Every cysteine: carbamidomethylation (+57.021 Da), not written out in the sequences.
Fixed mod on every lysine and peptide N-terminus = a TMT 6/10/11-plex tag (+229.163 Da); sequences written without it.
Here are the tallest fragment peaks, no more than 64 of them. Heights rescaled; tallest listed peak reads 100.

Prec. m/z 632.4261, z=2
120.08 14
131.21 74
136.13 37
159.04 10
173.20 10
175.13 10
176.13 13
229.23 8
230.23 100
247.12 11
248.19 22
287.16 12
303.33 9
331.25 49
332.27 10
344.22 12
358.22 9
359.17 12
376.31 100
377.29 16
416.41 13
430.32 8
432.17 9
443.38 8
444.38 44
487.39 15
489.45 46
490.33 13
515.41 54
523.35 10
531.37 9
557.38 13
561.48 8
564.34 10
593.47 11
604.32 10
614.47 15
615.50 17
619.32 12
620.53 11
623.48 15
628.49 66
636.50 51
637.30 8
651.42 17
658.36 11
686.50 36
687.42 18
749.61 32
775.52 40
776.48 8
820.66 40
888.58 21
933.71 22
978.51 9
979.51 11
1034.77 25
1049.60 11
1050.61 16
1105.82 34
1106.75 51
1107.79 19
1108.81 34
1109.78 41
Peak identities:
* 376.31 = y1 +K
* 489.45 = y2 +L
* 636.50 = y3 +F
* 749.61 = y4 +I
* 820.66 = y5 +A
* 933.71 = y6 +I
* 331.25 = b1 +T
* 444.38 = b2 +I
* 515.41 = b3 +A
* 628.49 = b4 +I
* 775.52 = b5 +F
* 888.58 = b6 +L
* 303.33 = a1
* 416.41 = a2
* 487.39 = a3
* 623.48 = parent-18^2
* 120.08 = Imm-F
* 377.29 = y1 iso1
* 490.33 = y2 iso1
* 776.48 = b5 iso1
Putative IDs:
* TIAIFLK (0.98)
Molecular formula: C56[13C]8H108N10[15N]2O13
Matched intensity: 44%
Protein: Importin-9 (IPO9, Q96P70)
Specificity: one end was not made by the enzyme

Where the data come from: The sample comes from Homo sapiens. Protein cleavage by trypsin. Which instrument and fragmentation? Orbitrap Fusion and HCD. Fragments were measured at unit resolution, so match them within 0.5 m/z.